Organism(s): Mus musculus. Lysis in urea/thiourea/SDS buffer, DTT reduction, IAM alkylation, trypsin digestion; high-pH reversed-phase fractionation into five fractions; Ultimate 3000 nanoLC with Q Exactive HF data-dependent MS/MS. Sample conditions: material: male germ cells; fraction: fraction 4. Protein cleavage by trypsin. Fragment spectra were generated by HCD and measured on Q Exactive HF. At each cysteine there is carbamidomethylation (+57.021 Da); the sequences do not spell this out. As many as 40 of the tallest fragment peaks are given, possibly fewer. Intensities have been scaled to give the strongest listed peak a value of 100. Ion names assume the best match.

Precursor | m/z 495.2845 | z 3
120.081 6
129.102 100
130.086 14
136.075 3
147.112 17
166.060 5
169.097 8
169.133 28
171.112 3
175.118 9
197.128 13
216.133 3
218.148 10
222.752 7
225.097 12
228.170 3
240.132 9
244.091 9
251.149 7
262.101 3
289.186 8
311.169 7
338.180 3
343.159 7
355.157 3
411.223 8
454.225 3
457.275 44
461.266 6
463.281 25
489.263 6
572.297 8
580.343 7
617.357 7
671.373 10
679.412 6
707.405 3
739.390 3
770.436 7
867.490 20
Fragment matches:
- 147.112: y1
- 218.148: y2
- 289.186: y3
- 457.275: y5
- 572.297: y6
- 671.373: y7
- 770.436: y8
- 867.490: y9
- 216.133: b2
- 489.263: b5
- 617.357: b6
- 129.102: y1-H2O
- 130.086: y1-NH3
- 240.132: PAA internal
- 244.091: SSS-H2O internal
- 262.101: SSS internal
- 311.169: PAAA internal
- 355.157: DPAA internal
- 411.223: PVVD internal
Proposed peptide: KSSSVKPVVDPAAAK (0.99)
Molecular formula: C65H114N18O21; Theoretical neutral mass: 1482.8406 Da; Error: -6.0 ppm; Bonds covered: 10 of 14; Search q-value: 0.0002